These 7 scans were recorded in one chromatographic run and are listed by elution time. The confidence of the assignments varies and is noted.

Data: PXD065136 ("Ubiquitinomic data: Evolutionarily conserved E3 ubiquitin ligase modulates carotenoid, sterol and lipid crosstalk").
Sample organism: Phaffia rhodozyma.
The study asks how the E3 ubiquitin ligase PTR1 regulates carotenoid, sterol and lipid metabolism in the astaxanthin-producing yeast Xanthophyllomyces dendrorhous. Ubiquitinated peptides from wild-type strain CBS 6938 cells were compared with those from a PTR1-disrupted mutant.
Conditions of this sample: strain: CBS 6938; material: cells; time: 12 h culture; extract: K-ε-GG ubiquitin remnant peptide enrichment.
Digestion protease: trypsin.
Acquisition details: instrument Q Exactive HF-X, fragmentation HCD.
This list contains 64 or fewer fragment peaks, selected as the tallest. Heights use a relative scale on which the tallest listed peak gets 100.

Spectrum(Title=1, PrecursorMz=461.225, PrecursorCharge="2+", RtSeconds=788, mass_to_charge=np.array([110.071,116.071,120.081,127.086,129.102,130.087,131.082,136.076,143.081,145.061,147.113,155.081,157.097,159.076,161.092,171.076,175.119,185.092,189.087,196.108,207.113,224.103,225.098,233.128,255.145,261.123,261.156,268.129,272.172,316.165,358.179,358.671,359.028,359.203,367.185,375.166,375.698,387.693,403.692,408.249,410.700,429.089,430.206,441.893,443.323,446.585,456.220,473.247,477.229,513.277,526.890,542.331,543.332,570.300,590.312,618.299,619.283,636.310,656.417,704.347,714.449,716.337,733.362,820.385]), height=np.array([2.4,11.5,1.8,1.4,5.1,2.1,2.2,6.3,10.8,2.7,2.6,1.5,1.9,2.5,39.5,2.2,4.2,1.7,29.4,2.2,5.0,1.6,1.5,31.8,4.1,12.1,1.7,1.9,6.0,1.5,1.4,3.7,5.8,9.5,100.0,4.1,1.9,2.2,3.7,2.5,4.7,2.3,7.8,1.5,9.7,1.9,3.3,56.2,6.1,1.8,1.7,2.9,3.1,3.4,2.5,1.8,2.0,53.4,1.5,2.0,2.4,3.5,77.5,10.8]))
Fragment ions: 136.08 imm(Y), 157.10 internal-SP-CO, 161.09 a2, 171.08 b2-H2O, 175.12 y1, 185.09 internal-SP, 189.09 b2, 233.13 internal-PY-CO, 255.15 y2-NH3, 261.12 internal-PY, 268.13 b3-H2O, 272.17 y2, 358.18 y6-H2O 2+, 358.67 y6-NH3 2+, 359.20 y3, 367.19 y6 2+, 375.17 internal-PYN, 410.70 y7 2+, 456.22 y4-NH3, 473.25 y4, 618.30 y5-H2O, 619.28 y5-NH3, 636.31 y5, 716.34 y6-NH3, 733.36 y6
Leading candidate: TSPYNSPR, 99%
Calculated mass: 920.4352 Da; Share of listed intensity explained: 77%

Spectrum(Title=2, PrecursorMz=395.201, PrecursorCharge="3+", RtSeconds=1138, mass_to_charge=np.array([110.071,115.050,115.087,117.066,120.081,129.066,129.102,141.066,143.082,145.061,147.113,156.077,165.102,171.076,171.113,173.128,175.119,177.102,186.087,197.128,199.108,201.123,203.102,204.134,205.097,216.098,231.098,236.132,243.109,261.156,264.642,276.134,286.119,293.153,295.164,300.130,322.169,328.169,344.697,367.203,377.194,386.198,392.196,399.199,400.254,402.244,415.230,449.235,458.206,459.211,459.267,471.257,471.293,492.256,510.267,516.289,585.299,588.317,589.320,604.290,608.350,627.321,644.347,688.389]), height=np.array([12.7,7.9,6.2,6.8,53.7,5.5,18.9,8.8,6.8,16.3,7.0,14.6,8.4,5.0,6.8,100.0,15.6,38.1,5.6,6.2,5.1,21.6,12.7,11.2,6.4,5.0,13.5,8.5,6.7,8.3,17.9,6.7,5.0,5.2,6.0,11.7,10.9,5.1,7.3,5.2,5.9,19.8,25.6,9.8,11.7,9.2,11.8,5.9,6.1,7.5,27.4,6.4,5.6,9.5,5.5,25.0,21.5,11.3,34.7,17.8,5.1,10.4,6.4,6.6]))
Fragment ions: 110.07 imm(H), 117.07 a2, 129.10 y1-H2O, 145.06 b2, 147.11 y1, 204.13 y2, 216.10 b3, 400.25 y4, 449.24 y9 2+, 471.29 y5, 608.35 y6
Leading candidate: SGAAASMHAPVGK, 90%
Calculated mass: 1182.5815 Da; Share of listed intensity explained: 13%

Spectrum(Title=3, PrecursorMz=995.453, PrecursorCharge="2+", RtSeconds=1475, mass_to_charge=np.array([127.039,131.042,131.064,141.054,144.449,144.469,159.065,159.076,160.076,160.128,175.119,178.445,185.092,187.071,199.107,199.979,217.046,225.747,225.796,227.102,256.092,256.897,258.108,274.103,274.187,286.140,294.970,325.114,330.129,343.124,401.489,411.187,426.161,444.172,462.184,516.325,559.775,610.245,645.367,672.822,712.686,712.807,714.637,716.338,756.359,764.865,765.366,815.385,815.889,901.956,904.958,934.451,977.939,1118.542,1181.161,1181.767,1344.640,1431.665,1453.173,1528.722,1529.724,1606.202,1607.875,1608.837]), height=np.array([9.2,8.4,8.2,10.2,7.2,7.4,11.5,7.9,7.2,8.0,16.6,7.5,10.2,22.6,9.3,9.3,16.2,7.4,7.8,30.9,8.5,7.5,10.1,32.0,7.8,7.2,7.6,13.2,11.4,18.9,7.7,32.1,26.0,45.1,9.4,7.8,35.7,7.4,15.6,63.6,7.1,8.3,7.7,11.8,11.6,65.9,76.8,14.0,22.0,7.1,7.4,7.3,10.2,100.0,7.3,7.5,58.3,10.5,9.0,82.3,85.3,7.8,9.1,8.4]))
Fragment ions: 159.08 a2, 175.12 y1, 185.09 internal-PS, 187.07 b2, 199.11 internal-TP, 227.10 internal-PE, 256.09 b3-H2O, 274.10 b3, 274.19 y2, 286.14 internal-STP, 343.12 b4-H2O, 411.19 internal-PSPE, 444.17 b5-H2O, 462.18 b5, 516.33 y3, 559.78 y9 2+, 645.37 y4, 672.82 y11 2+, 716.34 y12 2+, 764.87 y13 2+, 765.37 y13 2+ isotope, 815.39 y14 2+, 815.89 y14 2+ isotope, 934.45 y7, 1118.54 y9, 1344.64 y11, 1431.67 y12, 1528.72 y13, 1529.72 y13 isotope
Leading candidate: DASSTPSPEPSSSDEK[GG]VR, 99%
Calculated mass: 1988.8923 Da; Share of listed intensity explained: 74%

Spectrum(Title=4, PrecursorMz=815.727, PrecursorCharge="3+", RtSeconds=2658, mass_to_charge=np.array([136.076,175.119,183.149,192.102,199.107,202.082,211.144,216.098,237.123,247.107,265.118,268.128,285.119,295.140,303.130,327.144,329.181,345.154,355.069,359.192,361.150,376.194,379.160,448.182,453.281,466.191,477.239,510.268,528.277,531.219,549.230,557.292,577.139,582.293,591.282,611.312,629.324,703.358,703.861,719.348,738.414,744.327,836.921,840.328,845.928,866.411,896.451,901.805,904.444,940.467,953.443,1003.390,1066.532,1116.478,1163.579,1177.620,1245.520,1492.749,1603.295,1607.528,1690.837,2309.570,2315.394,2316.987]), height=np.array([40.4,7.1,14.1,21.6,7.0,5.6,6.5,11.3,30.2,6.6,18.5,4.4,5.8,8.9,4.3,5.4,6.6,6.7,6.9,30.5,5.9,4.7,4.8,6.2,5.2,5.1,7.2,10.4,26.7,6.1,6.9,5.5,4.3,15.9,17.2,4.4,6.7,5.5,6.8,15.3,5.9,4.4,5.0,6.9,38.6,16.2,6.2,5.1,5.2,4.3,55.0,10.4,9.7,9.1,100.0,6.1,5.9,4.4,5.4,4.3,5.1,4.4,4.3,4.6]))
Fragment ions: 136.08 imm(Y), 175.12 y1, 183.15 internal-PI-CO, 199.11 internal-TP, 202.08 internal-NS, 211.14 internal-PI, 216.10 internal-TN, 237.12 a2, 247.11 b2-H2O, 265.12 b2, 285.12 internal-TNS-H2O, 303.13 internal-TNS, 361.15 b3-H2O, 376.19 y3, 379.16 b3, 448.18 b4-H2O, 453.28 internal-K[GG]PI, 466.19 b4, 477.24 y4, 528.28 internal-PTSK[GG], 549.23 b5-H2O, 582.29 y10 2+, 591.28 y5, 703.36 y11 2+, 703.86 y11 2+ isotope, 719.35 y6, 738.41 internal-PTSK[GG]PI, 836.92 y14-H2O 2+, 845.93 y14 2+, 866.41 y7, 896.45 y15 2+, 953.44 y8, 1066.53 y9, 1163.58 y10, 1690.84 y14
Leading candidate: YTNSTSTPTSK[GG]PISFQNTNSR, 99%
Calculated mass: 2444.1568 Da; Share of listed intensity explained: 71%

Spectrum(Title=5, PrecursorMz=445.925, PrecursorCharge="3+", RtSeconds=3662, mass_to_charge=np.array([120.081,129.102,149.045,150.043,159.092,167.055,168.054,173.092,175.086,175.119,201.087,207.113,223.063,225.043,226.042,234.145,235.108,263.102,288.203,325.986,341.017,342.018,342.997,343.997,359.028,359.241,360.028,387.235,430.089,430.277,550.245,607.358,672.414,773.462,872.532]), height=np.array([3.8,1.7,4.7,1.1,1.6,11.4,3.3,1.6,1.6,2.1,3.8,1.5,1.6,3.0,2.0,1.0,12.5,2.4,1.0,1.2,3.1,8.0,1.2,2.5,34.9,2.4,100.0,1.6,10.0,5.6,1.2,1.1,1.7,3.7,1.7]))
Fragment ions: 129.10 y1-H2O, 234.15 y2, 607.36 b6
Leading candidate: ILHVSGPLDAVSK, 60%

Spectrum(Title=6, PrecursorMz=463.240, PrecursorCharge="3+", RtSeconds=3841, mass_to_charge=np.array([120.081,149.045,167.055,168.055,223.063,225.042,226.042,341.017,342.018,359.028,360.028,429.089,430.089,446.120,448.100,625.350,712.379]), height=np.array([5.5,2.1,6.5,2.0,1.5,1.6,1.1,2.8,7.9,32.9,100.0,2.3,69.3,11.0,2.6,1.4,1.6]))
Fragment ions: 120.08 imm(F), 625.35 y5, 712.38 y6
Leading candidate: GAFTGEISPHMLK, 60%

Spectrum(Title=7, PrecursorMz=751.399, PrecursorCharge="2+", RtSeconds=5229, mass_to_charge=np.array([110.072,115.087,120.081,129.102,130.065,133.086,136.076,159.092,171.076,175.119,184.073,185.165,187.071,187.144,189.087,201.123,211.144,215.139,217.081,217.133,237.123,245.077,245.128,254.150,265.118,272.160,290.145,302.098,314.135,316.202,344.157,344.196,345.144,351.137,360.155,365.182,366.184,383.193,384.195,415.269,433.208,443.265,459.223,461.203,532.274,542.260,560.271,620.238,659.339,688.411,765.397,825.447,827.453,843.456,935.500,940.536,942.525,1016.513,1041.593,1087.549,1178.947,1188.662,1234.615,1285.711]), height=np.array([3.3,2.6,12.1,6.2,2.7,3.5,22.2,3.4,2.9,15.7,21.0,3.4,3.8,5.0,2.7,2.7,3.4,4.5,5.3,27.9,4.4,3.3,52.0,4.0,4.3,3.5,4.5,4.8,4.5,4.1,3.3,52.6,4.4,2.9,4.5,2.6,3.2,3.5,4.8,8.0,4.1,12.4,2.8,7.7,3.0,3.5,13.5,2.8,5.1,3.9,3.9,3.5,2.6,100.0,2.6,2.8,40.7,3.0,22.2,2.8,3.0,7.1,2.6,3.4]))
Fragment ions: 120.08 imm(F), 175.12 y1, 187.14 internal-TI-CO, 189.09 a2, 215.14 internal-TI, 217.08 b2, 217.13 internal-PF-CO, 245.08 internal-ED, 245.13 internal-PF, 290.15 y2, 314.14 b3, 344.20 internal-PFV, 360.16 internal-DPF, 433.21 a4, 443.27 internal-PFVV, 459.22 internal-DPFV, 461.20 b4, 532.27 y4, 542.26 b5-H2O, 560.27 b5, 659.34 b6, 825.45 y7-H2O, 843.46 y7, 942.53 y8, 1041.59 y9, 1188.66 y10, 1285.71 y11
Leading candidate: TDPFVVPTILEDR, 99%
Calculated mass: 1500.7824 Da; Share of listed intensity explained: 71%